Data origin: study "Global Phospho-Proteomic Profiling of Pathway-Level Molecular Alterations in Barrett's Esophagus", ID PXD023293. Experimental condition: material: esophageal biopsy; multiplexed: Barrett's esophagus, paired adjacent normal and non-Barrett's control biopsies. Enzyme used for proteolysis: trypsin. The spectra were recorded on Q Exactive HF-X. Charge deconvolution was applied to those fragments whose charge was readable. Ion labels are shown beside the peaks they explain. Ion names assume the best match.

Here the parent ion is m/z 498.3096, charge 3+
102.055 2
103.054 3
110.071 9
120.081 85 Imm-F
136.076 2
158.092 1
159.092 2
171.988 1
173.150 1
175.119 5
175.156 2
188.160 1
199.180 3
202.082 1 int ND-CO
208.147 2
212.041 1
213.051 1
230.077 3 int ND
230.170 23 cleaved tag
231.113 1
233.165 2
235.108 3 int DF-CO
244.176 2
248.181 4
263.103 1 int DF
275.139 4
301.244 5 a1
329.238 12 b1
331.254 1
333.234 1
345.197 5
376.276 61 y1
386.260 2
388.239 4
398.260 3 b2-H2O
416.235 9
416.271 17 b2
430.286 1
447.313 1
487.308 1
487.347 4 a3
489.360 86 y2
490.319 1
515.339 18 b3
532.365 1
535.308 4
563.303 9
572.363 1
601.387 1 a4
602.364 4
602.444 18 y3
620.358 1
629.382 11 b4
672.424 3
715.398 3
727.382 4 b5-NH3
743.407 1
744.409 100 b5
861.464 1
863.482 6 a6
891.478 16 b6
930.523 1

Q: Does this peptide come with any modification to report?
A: Yes. Reportable: a TMT 6/10/11-plex tag on the N-terminus and a TMT 6/10/11-plex tag on K9.

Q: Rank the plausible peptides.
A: (+229.16)-VSVNDFIIK(+229.16)
Assignment confidence: 99%
Not ruled out: none

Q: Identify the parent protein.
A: Pyruvate dehydrogenase protein X component, mitochondrial (PDHX, O00330), residues 326 to 334.

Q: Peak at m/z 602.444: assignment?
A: m/z 602.444 corresponds to y3, i.e. the last 3 residues (IIK), charge 1+.

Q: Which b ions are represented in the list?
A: b1, b2, b3, b4, b5 and b6.

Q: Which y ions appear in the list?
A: y1, y2 and y3.